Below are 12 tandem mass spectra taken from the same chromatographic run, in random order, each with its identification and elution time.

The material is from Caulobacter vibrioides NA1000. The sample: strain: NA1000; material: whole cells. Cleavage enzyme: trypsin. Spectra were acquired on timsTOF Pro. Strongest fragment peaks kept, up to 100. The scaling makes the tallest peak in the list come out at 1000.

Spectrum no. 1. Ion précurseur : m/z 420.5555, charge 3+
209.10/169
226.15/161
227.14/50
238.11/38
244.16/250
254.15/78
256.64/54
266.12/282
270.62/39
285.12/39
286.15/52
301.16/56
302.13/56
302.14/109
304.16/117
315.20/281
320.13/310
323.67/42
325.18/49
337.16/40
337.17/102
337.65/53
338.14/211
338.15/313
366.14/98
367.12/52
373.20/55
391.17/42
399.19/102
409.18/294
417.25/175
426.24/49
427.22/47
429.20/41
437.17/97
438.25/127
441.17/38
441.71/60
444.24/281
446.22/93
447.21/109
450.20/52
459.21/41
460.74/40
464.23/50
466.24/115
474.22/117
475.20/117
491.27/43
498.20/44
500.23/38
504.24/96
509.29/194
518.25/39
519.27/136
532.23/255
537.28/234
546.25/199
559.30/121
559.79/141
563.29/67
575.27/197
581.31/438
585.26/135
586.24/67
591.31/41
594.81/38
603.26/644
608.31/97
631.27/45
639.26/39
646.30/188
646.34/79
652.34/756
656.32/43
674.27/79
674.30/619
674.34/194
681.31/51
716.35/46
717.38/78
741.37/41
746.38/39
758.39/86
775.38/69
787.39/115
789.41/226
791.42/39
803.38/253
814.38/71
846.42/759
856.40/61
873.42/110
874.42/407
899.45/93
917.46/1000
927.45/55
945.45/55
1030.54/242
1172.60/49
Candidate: AASLAGHAHEAPK (secure, 99%)
Labelled peaks: y9+ = 917.46, y8+ = 846.42, y6+ = 652.34, y5+ = 581.31, int(AHE) = 338.15, int(AHE-H2O) = 320.13, int(AHEA) = 409.18, int(AGH) = 266.12, y3+ = 315.20, y4+ = 444.24, y2+ = 244.16, y10+ = 1030.54, y7+ = 789.41, y11++ = 559.30, int(HAHE) = 475.20, b7+ = 608.31, y9-H2O+ = 899.45, y5-H2O+ = 563.29, b10-H2O+ = 927.45, b10+ = 945.45, y11+++ = 373.20, b10-H2O++ = 464.23, y2-NH3+ = 227.14, y4-H2O+ = 426.24, b4-H2O+ = 325.18, y4-NH3+ = 427.22, y12++ = 594.81
Recorded at 12.8 min

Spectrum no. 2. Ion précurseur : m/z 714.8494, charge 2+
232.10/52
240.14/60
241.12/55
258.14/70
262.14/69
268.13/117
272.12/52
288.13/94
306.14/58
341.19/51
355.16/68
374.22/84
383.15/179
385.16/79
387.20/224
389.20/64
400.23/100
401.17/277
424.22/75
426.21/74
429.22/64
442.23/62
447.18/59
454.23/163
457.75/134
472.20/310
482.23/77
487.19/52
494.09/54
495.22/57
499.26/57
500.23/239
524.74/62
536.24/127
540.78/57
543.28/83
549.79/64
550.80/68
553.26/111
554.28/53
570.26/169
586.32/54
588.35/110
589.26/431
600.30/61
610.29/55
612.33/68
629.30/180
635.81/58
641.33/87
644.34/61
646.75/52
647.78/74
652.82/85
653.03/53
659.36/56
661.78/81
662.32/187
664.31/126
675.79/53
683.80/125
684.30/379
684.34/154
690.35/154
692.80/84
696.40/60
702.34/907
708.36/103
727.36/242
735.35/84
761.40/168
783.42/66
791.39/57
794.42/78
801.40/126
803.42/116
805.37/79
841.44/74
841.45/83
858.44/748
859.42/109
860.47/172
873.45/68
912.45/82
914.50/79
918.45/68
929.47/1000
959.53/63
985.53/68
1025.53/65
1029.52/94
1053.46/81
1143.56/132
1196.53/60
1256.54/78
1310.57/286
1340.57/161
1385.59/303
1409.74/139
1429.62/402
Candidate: EGVDVAGVLSDPDR (secure, 99%)
Labelled peaks: y9+ = 929.47, y6+ = 702.34, y8+ = 858.44, y5+ = 589.26, b4+ = 401.17, b8+ = 727.36, b5+ = 500.23, y3+ = 387.20, b4-H2O+ = 383.15, y11+ = 1143.56, b3-H2O+ = 268.13, b6-H2O+ = 553.26, y9-NH3+ = 912.45, b5-H2O+ = 482.23, a3+ = 258.14, b7-H2O+ = 610.29
Recorded at 36.1 min

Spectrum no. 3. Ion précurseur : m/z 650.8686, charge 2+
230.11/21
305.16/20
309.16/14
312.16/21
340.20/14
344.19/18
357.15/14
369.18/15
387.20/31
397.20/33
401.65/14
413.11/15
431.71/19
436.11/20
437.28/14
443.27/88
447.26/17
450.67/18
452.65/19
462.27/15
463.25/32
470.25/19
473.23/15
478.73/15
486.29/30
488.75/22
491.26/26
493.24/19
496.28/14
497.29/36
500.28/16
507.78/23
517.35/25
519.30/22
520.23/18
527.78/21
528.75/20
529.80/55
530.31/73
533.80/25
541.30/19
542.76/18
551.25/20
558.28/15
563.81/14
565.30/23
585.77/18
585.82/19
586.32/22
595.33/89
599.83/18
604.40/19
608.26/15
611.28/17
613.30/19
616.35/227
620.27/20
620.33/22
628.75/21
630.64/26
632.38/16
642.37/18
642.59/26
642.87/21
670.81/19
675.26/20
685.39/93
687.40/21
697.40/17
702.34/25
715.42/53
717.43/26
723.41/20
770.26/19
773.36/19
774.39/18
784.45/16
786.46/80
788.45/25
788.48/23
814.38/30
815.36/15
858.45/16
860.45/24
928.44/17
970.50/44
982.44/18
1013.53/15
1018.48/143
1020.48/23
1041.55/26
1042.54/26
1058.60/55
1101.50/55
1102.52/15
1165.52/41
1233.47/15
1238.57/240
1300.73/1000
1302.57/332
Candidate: IESGKAVPGMAIK (secure, 99%)
Labelled peaks: p+ = 1300.73, y6+ = 616.35, b7+ = 685.39, y8+ = 786.46, y11++ = 529.80, y11+ = 1058.60, y7+ = 715.42, b10+ = 970.50, y10++ = 486.29, b11+ = 1041.55, b6+ = 586.32, y5+ = 519.30, b3-H2O+ = 312.16, p-NH3++ M+1 = 642.87, y12-NH3++ = 585.82, p-NH3++ = 642.37, y4+ = 462.27, b4-H2O+ = 369.18
Recorded at 24.9 min

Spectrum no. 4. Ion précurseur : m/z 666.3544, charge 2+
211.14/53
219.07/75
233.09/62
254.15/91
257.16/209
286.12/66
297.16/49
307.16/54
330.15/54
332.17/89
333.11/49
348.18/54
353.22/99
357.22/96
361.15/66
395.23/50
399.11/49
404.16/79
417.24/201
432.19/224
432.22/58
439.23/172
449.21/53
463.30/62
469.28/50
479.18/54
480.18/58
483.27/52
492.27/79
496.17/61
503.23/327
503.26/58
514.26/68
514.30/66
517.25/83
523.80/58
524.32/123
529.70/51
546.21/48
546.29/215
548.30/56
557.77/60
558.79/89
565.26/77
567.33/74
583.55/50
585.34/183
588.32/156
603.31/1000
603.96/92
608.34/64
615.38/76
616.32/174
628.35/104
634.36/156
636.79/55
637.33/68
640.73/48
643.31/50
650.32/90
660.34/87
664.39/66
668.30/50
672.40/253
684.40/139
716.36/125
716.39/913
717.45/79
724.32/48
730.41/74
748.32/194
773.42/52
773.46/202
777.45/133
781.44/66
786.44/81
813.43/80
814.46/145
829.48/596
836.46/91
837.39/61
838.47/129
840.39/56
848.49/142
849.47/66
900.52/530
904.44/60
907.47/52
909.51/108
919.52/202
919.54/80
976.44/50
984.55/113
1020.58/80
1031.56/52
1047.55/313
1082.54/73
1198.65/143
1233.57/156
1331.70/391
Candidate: AGGVM[+15.9949]AILGELER (secure, 99%)
Labelled peaks: y5+ = 603.31, y6+ = 716.39, y7+ = 829.48, y8+ = 900.52, p+ = 1331.70, b6+ = 503.23, y9+ = 1047.55, b5+ = 432.19, y4+ = 546.29, y3+ = 417.24, b6-CH4SO+ = 439.23, p-CH4SO++ = 634.36, int(GGVM[+15.9949]) = 361.15
Probable co-eluting peptide: GPASALYGSDGLAGSVSFITK, charge 3, m/z 666.68; its peaks: b7+ = 660.34, y8+ = 838.47, y9+ = 909.51, b11+ = 976.44
Recorded at 41.6 min

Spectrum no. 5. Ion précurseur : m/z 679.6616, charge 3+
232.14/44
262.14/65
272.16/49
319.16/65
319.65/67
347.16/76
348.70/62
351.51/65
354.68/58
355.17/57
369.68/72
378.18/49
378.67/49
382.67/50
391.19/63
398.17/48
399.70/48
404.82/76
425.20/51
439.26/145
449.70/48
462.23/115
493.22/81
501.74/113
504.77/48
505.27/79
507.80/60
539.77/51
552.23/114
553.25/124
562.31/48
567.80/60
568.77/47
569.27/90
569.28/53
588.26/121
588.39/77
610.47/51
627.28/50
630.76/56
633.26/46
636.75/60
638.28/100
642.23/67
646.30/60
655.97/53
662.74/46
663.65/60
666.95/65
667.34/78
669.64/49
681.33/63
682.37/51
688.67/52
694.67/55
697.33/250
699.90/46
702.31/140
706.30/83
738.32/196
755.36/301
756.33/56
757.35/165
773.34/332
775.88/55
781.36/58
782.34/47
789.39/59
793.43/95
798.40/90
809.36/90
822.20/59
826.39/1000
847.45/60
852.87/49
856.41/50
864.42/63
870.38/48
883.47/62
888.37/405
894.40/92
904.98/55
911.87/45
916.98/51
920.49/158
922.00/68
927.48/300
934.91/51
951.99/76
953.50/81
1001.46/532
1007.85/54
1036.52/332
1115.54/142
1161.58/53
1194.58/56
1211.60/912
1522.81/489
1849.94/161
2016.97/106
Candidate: KYYNWAPILDANYYDK (secure, 99%)
Labelled peaks: b6+ = 826.39, y10+ = 1211.60, y8+ = 1001.46, y7+ = 888.37, b8+ = 1036.52, y6+ = 773.34, b5+ = 755.36, b5-NH3+ = 738.32, y5+ = 702.31, y4+ = 588.26, b7++ = 462.23, b4-NH3+ = 552.23, b4+ = 569.27, b6-NH3+ = 809.36, b13-NH3++ = 798.40, y2+ = 262.14, y14-H2O++ = 864.42, y6-NH3+ = 756.33, y10-NH3+ = 1194.58, y3+ = 425.20, b5++ = 378.18, y7-H2O+ = 870.38
Recorded at 39.6 min

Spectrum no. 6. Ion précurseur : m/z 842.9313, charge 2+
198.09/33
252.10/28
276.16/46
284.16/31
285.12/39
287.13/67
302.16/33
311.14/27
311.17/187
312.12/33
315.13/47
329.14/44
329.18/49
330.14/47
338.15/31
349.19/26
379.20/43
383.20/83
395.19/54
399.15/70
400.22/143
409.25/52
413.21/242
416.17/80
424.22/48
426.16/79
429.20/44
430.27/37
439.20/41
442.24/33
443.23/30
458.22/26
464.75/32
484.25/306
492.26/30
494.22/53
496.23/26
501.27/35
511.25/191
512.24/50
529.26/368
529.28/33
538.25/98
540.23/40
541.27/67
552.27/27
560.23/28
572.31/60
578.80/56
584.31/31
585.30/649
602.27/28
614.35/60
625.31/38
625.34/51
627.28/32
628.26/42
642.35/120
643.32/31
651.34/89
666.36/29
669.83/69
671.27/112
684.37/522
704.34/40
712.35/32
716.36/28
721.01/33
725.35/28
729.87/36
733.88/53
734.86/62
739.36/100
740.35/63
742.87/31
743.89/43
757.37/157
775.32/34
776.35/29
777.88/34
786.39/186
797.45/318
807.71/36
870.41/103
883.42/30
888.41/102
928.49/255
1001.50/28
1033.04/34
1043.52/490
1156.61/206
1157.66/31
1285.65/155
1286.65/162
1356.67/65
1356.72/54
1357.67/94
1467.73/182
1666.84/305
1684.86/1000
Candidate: LSQAELDMIVTAHEK (secure, 99%)
Labelled peaks: p+ = 1684.86, y5+ = 585.30, y6+ = 684.37, y9+ = 1043.52, b5+ = 529.26, y7+ = 797.45, y4+ = 484.25, y8+ = 928.49, y3+ = 413.21, y10+ = 1156.61, b5-H2O+ = 511.25, b3-H2O+ = 311.17, y14++ = 786.39, y13-NH3+ = 1467.73, y11+ M+1 = 1286.65, b7+ = 757.37, y11+ = 1285.65, b4+ = 400.22, b6+ = 642.35, b8-H2O+ = 870.41, b8+ = 888.41, b7-H2O+ = 739.36, y12+ M+1 = 1357.67, int(SQAE) = 416.17, int(SQA) = 287.13, y12+ = 1356.67, b7-NH3+ = 740.35, y10++ = 578.80, b5-NH3+ = 512.24, b3+ = 329.18, y2+ = 276.16, b6-NH3+ = 625.31, a5+ = 501.27, y14-NH3++ = 777.88, y8++ = 464.75, int(AHE) = 338.15, y11++ = 643.32, y13++ = 742.87, y6-H2O+ = 666.36, b9+ = 1001.50
Recorded at 35.7 min

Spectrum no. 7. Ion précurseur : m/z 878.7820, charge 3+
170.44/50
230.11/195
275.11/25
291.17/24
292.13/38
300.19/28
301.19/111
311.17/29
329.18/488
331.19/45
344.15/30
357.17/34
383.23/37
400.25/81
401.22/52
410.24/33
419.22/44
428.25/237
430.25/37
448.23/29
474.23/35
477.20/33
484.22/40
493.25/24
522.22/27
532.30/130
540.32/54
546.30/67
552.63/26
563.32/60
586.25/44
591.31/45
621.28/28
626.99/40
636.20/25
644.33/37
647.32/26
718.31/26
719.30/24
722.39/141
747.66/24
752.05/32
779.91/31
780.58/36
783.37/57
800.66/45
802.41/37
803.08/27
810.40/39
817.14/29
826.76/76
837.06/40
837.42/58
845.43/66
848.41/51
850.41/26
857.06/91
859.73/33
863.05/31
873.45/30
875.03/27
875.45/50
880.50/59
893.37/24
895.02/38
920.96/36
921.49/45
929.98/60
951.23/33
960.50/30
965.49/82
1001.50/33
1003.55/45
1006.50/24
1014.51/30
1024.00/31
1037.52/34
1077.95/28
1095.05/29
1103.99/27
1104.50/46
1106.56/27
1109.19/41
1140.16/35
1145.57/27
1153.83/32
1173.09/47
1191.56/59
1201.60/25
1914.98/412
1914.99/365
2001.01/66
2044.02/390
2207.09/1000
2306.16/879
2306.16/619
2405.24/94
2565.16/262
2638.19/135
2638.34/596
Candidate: TGAVVYEGAIDDKPTNKVEDIQGSK (secure, 99%)
Labelled peaks: y20+ = 2207.09, y21+ = 2306.16, b4+ = 329.18, y18+ = 1914.98, y19+ = 2044.02, b5+ = 428.25, b3+ = 230.11, y13++ = 722.39, y5+ = 532.30, a4+ = 301.19, y22+ = 2405.24, a5+ = 400.25, a6+ = 563.32, b18++ = 929.98, b12+ = 1191.56, y15++ = 837.42, int(PTNKV) = 540.32, y4-H2O+ = 401.22, b9+ = 848.41, y8+ = 875.45, b6+ = 591.31, y9+ = 1003.55, y4+ = 419.22, y22+++ = 802.41, b18-H2O++ = 920.96, b5-H2O+ = 410.24, y14++ = 779.91, int(IDD) = 344.15, b4-H2O+ = 311.17, y20-H2O++ = 1095.05, y11-NH3+ = 1201.60, y3+ = 291.17
Recorded at 28.5 min

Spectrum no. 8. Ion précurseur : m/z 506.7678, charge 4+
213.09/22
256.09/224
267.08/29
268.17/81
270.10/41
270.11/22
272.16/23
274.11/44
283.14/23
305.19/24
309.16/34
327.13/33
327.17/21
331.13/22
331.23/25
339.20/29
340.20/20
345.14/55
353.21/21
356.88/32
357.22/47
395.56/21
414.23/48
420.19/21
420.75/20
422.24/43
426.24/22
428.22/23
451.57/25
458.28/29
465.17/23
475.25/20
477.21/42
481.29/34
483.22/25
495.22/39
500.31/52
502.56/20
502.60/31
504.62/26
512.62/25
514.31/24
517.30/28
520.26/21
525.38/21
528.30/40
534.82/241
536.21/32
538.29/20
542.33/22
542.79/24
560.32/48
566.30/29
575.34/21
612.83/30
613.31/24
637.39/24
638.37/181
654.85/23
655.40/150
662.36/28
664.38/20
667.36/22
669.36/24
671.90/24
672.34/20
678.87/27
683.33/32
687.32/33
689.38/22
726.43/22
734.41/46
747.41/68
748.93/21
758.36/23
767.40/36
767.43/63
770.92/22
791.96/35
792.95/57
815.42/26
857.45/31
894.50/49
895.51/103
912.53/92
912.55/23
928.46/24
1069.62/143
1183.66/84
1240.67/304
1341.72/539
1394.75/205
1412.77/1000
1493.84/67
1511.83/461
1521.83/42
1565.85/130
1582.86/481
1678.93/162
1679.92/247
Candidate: GESAPAVATGDGVKEPLNRR (secure, 99%)
Labelled peaks: y13+ = 1412.77, y12+ = 1341.72, y15+ = 1582.86, y14+ = 1511.83, y11+ = 1240.67, y16+ = 1679.92, y9++ = 534.82, b3-H2O+ = 256.09, y13-H2O+ = 1394.75, y5-NH3+ = 638.37, y5+ = 655.40, y15-NH3+ = 1565.85, y7-NH3+ = 895.51, y7+ = 912.53, y10+ = 1183.66, int(PAV) = 268.17, y14-H2O++ = 747.41, y14-H2O+ = 1493.84, y6-NH3+ = 767.43, b4+ = 345.14, y11+++ = 414.23, int(VKE) = 357.22, b3+ = 274.11, y15+++ = 528.30, b6-H2O+ = 495.22, int(PLNR) = 481.29, b4-H2O+ = 327.13, y9+++ = 356.88, b8+ = 683.33, int(APAV) = 339.20, y12-H2O++ = 662.36, y14+++ = 504.62, y2+ = 331.23, int(TGDG) = 331.13, int(SAPA) = 327.17
Recorded at 22.8 min

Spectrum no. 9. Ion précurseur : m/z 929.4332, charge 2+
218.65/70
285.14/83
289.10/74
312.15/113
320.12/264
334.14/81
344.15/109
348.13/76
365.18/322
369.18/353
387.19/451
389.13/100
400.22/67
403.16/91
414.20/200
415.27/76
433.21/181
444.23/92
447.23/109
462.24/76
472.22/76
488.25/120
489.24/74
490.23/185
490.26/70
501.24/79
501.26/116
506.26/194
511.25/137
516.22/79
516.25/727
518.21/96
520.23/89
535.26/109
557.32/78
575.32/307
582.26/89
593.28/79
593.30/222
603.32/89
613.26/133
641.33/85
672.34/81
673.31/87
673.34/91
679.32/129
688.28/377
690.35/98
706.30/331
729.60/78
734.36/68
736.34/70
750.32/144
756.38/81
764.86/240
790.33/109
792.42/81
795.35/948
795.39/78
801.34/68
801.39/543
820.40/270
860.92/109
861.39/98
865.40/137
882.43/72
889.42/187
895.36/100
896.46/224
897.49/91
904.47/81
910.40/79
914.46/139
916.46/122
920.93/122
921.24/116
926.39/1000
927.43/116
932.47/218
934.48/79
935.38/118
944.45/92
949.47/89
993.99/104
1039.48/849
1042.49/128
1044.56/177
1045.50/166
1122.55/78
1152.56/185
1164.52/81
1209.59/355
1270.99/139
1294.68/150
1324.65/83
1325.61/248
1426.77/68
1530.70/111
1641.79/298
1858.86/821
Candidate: ESIGFDGLLMSDDLSMK (secure, 99%)
Labelled peaks: y8+ = 926.39, y7+ = 795.35, y9+ = 1039.48, b5-H2O+ = 516.25, b8-H2O+ = 801.39, b4+ = 387.19, b7-H2O+ = 688.28, y11+ = 1209.59, b4-H2O+ = 369.18, b7+ = 706.30, y3+ = 365.18, y15+ = 1641.79, int(GFD) = 320.12, y14++ = 764.86, y5+ = 593.30, b9+ = 932.47, y10+ = 1152.56, int(IGFD) = 433.21, b10-H2O+ = 1045.50, b9-H2O+ = 914.46, p-NH3++ = 920.93, b3-H2O+ = 312.15, y9++ = 520.23, a9+ = 904.47, y13++ = 736.34
Recorded at 45.4 min

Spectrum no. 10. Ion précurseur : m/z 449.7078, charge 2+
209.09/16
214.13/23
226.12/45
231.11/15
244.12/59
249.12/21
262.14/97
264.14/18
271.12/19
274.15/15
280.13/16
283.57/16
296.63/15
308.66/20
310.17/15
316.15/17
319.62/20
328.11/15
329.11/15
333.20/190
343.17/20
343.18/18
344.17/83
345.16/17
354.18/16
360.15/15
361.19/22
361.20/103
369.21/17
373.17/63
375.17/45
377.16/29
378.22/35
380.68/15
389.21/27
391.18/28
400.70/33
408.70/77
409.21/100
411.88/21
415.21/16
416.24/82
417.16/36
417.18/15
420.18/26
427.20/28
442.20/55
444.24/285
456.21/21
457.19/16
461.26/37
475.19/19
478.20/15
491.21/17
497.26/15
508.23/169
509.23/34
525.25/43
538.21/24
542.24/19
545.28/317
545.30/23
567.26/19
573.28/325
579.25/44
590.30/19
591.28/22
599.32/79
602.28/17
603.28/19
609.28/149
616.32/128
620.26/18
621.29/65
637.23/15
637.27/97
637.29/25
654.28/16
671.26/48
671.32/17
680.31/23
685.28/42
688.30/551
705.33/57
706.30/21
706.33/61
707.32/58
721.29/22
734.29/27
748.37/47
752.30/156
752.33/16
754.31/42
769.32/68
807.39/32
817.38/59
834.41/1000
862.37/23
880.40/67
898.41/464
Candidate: GRFM[+15.9949]EDK (secure, 99%)
Labelled peaks: b6-CH4SO+ = 688.30, p+ = 898.41, b5-CH4SO+ = 573.28, b4-CH4SO+ = 444.24, a3+ = 333.20, b4+ = 508.23, b6+ = 752.30, a5+ = 609.28, b3+ = 361.20, y2+ = 262.14, b5+ = 637.27, b3-NH3+ = 344.17, y5-CH4SO+ = 621.29, y3-H2O+ = 373.17, y5+ = 685.28, y3+ = 391.18, b6-H2O+ = 734.29, b2+ = 214.13, b5-NH3+ = 620.26, b3-H2O+ = 343.18, b4-NH3+ = 491.21
Recorded at 10.9 min

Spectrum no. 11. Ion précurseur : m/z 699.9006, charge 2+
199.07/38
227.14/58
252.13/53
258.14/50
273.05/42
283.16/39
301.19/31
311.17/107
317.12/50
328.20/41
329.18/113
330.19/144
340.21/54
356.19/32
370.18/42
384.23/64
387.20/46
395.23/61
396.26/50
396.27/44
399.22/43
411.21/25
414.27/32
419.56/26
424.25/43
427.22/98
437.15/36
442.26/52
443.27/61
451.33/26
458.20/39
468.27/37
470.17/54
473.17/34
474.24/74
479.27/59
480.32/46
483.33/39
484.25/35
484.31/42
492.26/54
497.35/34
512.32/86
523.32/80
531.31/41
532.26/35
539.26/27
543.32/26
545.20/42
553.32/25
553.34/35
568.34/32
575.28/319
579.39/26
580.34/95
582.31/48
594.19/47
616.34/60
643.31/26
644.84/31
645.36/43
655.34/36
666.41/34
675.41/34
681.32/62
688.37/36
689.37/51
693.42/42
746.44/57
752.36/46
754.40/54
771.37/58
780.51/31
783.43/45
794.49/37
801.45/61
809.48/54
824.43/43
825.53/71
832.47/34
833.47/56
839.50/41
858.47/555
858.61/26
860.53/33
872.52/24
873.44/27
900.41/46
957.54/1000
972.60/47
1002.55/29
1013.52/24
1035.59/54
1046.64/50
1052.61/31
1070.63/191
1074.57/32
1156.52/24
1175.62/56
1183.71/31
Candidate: NTLIVGLITSPDR (secure, 99%)
Labelled peaks: y9+ = 957.54, y8+ = 858.47, y5+ = 575.28, y10+ = 1070.63, b3+ = 329.18, b3-H2O+ = 311.17, b6-H2O+ = 580.34, b5-H2O+ = 523.32, y4+ = 474.24, y7+ = 801.45, y9++ = 479.27, b4+ = 442.26, y3+ = 387.20, y7-H2O+ = 783.43, b7-H2O+ = 693.42, b2-NH3+ = 199.07, y6+ = 688.37, a4+ = 414.27, y11+ = 1183.71, a3+ = 301.19, y10-H2O+ = 1052.61
Recorded at 41.1 min

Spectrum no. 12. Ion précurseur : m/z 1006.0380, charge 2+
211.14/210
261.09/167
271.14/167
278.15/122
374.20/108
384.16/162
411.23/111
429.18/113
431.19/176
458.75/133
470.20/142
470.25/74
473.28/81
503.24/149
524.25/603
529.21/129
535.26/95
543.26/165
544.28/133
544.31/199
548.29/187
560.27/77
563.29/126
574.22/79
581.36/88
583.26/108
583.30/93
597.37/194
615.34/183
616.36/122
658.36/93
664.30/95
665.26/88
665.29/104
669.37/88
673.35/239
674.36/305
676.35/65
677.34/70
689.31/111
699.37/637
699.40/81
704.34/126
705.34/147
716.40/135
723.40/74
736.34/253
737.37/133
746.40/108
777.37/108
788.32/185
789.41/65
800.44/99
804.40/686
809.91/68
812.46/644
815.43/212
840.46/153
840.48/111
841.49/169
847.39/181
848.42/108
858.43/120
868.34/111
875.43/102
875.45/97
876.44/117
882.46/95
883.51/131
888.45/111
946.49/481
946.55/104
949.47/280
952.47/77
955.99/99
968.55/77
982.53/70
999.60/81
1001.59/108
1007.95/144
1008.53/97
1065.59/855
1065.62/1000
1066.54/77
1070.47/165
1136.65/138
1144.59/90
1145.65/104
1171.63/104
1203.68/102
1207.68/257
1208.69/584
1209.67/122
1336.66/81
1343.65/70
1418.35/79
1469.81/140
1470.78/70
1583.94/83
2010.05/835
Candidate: EMAPIYVAAPGVLPQEVAR (secure, 98%)
Labelled peaks: y10+ = 1065.62, b7+ = 804.40, y7+ = 812.46, y6+ = 699.37, b5-H2O+ = 524.25, b9+ = 946.49, y12+ = 1207.68, int(PIYVA) = 544.31, b2+ = 261.09, b6+ = 705.34, y14+ = 1469.81, y11+ = 1136.65, b4+ = 429.18, y16++ = 840.48, b8+ = 875.43, int(PIYV) = 473.28, y9+ = 968.55
Recorded at 41.8 min